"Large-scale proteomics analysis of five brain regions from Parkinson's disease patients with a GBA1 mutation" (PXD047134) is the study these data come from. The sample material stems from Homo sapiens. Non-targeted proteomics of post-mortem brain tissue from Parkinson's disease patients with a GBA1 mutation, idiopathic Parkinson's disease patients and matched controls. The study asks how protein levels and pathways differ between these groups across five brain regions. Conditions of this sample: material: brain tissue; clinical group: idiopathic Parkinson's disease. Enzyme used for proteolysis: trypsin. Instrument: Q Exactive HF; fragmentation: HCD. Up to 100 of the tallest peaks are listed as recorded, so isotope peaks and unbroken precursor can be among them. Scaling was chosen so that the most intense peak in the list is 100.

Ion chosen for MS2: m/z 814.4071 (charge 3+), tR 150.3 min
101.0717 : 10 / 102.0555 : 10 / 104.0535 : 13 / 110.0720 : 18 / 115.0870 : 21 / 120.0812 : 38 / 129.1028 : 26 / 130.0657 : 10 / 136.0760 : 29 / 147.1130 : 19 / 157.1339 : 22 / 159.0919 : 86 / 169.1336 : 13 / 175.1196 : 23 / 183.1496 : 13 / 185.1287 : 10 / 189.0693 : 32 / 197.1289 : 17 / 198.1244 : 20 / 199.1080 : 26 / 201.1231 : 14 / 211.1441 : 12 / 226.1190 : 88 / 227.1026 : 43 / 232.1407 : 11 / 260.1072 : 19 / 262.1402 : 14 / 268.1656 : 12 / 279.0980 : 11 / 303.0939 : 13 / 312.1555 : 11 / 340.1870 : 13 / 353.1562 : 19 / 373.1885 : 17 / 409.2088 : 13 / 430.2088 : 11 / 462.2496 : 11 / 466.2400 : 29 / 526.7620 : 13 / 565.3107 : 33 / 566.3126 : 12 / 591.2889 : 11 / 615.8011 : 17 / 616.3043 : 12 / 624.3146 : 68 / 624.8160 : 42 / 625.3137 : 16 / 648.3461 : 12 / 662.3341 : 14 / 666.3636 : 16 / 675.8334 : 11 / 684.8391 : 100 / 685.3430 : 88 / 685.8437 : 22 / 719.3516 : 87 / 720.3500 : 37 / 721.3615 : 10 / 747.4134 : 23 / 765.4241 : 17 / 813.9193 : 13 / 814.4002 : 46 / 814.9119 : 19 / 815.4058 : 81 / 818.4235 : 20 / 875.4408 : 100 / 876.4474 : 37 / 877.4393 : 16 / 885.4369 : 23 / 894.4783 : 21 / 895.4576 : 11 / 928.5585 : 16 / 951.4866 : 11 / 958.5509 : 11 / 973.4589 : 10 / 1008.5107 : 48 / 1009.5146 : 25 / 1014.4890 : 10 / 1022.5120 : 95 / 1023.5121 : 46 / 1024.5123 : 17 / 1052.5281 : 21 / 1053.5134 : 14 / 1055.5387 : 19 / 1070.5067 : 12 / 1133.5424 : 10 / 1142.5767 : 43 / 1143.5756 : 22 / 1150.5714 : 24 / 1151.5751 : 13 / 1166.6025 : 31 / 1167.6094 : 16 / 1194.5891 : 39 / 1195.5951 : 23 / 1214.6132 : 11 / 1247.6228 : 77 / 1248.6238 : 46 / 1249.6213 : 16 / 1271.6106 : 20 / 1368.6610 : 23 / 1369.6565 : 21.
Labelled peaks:
175.1196	y1 +R
462.2496	y4 +ICA
591.2889	y5 +E
662.3341	y6 +A
719.3516	y7 +G
818.4235	y8 +V
875.4408	y9 +G
1022.5120	y10 +F
1150.5714	y11 +Q
1247.6228	y12 +P
624.3146	y12(2+)
353.1562	b3 +TNH
466.2400	b4 +L
565.3107	b5 +V
666.3636	b6 +T
765.4241	b7 +V
894.4783	b8 +E
951.4866	b9 +G
1008.5107	b10 +G
1194.5891	b11 +W
1133.5424	y11-NH3
615.8011	y12-NH3(2+)
648.3461	b6-H2O
747.4134	b7-H2O
877.4393	b8-NH3
1166.6025	a11
198.1244	int PQ-CO
201.1231	int VT
226.1190	int PQ
373.1885	int PQF
430.2088	int PQFG
101.0717	imm. Q
102.0555	imm. E
110.0720	imm. H
120.0812	imm. F
159.0919	imm. W
566.3126	b5 iso1
616.3043	y12-NH3(2+) iso1
624.8160	y12(2+) iso1
625.3137	y12(2+) iso2
720.3500	y7 iso1
876.4474	y9 iso1
1009.5146	b10 iso1
1023.5121	y10 iso1
1024.5123	y10 iso2
1151.5751	y11 iso1
1167.6094	a11 iso1
1195.5951	b11 iso1
1248.6238	y12 iso1
1249.6213	y12 iso2
Proposed sequence: TNHLVTVEGGWPQFGVGAEICAR
Est. probability: 99%
Modifications: none
Molecular formula: C108H165N31O32S
Calculated mass: 2440.1958 Da
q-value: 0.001
Organism: Homo sapiens
Precursor neutral mass: 2440.199 Da
Order taken from the database: T1-H3, I20-A22